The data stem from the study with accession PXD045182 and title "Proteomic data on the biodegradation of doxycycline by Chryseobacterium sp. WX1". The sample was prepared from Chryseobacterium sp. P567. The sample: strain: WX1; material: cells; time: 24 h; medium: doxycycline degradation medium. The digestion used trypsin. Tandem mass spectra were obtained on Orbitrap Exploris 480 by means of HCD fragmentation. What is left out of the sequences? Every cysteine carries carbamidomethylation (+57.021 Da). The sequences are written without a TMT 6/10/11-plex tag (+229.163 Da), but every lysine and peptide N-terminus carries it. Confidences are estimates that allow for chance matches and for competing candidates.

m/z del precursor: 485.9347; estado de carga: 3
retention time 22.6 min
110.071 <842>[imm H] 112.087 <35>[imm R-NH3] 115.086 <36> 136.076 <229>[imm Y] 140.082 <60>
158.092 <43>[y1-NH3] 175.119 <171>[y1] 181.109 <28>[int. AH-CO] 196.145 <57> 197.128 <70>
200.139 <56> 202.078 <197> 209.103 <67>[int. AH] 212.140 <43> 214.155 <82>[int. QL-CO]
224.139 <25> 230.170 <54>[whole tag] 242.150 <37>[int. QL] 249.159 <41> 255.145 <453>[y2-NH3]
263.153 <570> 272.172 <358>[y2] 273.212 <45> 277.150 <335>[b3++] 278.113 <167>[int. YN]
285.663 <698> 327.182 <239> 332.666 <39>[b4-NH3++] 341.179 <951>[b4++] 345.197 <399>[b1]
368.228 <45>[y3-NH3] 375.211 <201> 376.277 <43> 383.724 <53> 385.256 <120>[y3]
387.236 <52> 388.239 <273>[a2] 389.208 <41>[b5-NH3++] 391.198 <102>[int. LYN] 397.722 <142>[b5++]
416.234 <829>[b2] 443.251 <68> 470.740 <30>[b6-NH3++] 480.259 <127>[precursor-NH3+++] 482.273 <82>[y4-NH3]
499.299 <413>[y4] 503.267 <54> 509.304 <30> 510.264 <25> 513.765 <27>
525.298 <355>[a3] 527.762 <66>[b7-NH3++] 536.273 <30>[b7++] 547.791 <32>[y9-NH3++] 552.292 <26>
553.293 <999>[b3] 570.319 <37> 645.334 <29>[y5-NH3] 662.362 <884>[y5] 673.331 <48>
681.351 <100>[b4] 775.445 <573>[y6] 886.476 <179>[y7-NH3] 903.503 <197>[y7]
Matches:
1. DAHQLYNIPR - 99%
Modifications: only the fixed ones | Monoisotopic mass: 1454.7833 Da | Matched intensity: 78% | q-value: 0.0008 | Order taken from the database: none